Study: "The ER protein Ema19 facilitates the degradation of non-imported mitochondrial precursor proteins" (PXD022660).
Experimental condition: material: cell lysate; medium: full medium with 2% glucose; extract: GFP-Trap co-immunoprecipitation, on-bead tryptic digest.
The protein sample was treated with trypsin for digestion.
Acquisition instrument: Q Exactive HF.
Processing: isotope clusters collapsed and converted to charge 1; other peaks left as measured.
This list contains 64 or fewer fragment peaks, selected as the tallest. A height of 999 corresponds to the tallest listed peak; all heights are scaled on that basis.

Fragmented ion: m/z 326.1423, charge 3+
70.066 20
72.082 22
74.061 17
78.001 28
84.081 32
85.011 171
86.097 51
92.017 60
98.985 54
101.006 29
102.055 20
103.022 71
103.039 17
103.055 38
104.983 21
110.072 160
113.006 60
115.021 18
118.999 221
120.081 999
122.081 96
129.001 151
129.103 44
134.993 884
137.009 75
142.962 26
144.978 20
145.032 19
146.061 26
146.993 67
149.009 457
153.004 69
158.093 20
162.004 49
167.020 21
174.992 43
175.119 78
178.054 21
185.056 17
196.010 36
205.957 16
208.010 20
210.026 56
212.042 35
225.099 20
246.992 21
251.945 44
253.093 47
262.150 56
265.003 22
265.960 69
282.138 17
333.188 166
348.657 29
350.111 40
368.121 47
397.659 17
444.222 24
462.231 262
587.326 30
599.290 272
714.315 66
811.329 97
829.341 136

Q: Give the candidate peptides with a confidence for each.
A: FDDHEASR 99%

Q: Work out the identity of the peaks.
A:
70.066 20 unknown
72.082 22 unknown
74.061 17 unknown
78.001 28 unknown
84.081 32 unknown
85.011 171 unknown
86.097 51 unknown
92.017 60 unknown
98.985 54 unknown
101.006 29 unknown
102.055 20 imm. E
103.022 71 unknown
103.039 17 unknown
103.055 38 unknown
104.983 21 unknown
110.072 160 imm. H
113.006 60 unknown
115.021 18 unknown
118.999 221 unknown
120.081 999 imm. F
122.081 96 unknown
129.001 151 unknown
129.103 44 unknown
134.993 884 unknown
137.009 75 unknown
142.962 26 unknown
144.978 20 unknown
145.032 19 unknown
146.061 26 unknown
146.993 67 unknown
149.009 457 unknown
153.004 69 unknown
158.093 20 y1-NH3
162.004 49 unknown
167.020 21 unknown
174.992 43 unknown
175.119 78 y1
178.054 21 unknown
185.056 17 unknown
196.010 36 unknown
205.957 16 unknown
208.010 20 unknown
210.026 56 unknown
212.042 35 unknown
225.099 20 unknown
246.992 21 unknown
251.945 44 unknown
253.093 47 unknown
262.150 56 y2
265.003 22 unknown
265.960 69 unknown
282.138 17 unknown
333.188 166 y3
348.657 29 y6-H2O^2+
350.111 40 unknown
368.121 47 int DDH
397.659 17 unknown
444.222 24 y4-H2O
462.231 262 y4
587.326 30 unknown
599.290 272 y5
714.315 66 y6
811.329 97 y7-H2O
829.341 136 y7

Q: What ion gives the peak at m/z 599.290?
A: m/z 599.290 is identified as y5, representing the last 5 residues (HEASR), charge 1+.

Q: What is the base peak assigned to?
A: m/z 120.081 is imm. F: the immonium ion of phenylalanine.

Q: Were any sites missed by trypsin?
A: Zero.

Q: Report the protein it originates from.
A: [NU+] prion formation protein 1 (NEW1, Q08972, Saccharomyces cerevisiae), residues 991 to 998.